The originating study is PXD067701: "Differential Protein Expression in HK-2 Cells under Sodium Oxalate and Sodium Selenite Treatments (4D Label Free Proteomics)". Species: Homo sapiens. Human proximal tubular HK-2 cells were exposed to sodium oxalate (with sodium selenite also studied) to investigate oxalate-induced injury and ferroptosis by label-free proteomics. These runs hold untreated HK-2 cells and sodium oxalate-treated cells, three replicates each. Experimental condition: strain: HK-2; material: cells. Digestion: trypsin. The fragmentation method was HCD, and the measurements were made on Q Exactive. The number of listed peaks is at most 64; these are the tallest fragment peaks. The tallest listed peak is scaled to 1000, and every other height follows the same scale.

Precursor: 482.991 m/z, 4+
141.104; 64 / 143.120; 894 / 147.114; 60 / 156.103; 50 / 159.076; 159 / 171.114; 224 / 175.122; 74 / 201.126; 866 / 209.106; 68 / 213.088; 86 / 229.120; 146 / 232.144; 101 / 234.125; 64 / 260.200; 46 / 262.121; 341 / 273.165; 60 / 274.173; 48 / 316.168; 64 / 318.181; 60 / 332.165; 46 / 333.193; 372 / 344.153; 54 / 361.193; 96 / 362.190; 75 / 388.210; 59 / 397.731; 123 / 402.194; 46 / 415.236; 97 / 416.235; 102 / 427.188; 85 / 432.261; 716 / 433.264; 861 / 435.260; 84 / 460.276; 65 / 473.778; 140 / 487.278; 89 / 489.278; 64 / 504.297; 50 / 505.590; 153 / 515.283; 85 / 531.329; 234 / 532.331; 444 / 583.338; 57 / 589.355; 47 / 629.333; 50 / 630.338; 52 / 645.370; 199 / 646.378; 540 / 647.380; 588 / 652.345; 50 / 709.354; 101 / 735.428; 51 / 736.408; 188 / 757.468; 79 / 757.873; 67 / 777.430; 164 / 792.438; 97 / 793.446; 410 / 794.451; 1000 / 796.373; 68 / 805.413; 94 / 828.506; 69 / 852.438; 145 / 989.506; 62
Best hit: DIDAPDVDVHGPDWHLK
P(correct): 0.90
Chemical formula: C86H125N23O28
Calculated monoisotopic mass: 1927.9064 Da
Matched intensity: 15%
Bonds covered: 9 of 16
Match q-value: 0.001
Protein match: Neuroblast differentiation-associated protein AHNAK (AHNAK, Q09666)
Species: Homo sapiens
Precursor neutral mass: 1927.935 Da
Residues whose order the peaks leave open: D1-I2, D6-V9, G11-D13, W14-H15
Labelled peaks: 147.114 = y1; 201.126 = a2; 229.120 = b2; 260.200 = y2; 344.153 = b3; 505.590 = y13(3+); 583.338 = y4; 709.354 = y12(2+); 757.873 = y13(2+); 852.438 = y7; 989.506 = y8